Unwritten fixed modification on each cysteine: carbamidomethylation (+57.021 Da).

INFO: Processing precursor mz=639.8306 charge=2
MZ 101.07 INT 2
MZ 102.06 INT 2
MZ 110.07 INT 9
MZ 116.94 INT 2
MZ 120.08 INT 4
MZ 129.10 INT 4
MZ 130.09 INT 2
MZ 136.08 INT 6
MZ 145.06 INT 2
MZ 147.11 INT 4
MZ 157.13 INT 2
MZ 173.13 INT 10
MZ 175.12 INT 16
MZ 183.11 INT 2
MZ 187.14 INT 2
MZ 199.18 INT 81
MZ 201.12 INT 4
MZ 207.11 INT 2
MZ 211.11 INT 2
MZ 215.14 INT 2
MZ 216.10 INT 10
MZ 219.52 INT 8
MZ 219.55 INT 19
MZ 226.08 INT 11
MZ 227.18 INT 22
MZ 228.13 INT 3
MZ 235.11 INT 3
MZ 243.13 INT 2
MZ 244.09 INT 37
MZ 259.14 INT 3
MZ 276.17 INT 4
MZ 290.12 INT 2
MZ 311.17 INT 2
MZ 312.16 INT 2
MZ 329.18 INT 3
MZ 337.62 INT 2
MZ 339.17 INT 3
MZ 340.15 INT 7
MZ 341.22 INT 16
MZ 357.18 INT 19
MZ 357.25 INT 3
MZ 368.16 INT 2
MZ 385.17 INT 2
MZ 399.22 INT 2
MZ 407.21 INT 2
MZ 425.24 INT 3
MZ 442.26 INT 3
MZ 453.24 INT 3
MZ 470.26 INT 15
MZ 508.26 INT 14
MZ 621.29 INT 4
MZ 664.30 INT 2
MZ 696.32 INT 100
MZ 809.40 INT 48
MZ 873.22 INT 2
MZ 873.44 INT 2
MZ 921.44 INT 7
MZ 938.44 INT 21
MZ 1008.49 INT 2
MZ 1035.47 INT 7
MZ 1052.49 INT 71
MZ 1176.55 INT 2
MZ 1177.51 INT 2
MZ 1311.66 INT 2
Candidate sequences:
#1 LINEIGMTMTR, 99%
Modified residues: none | Formula: C53H95N15O17S2 | Precursor error: -0.4 ppm | Intensity explained: 80% | Bonds covered: 8 of 10 | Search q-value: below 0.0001 | Taxon: Drosophila melanogaster | Observed mass: 1277.647 Da
Explained peaks: y6 (696.32), a2 (199.18), y9 (1052.49), y7 (809.40), NE internal (244.09), b2 (227.18), y8 (938.44), INE internal (357.18), b3 (341.22), y1 (175.12), b4 (470.26), y4 (508.26), NE-H2O internal (226.08), NE-CO internal (216.10), y6-NH3++ (340.15), y9-NH3 (1035.47), y2 (276.17), b4-NH3 (453.24), IN internal (228.13), y2-NH3 (259.14), a4 (442.26), INE-H2O internal (339.17), y3 (407.21), EI-CO internal (215.14), immonium E (102.06), EI internal (243.13)

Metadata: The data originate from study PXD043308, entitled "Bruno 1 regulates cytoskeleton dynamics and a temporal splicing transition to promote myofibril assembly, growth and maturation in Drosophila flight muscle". Species: Drosophila melanogaster. Recorded for this sample: material: flight muscle. Cleaved with trypsin. The instrument was Q Exactive HF, and the fragmentation method was HCD.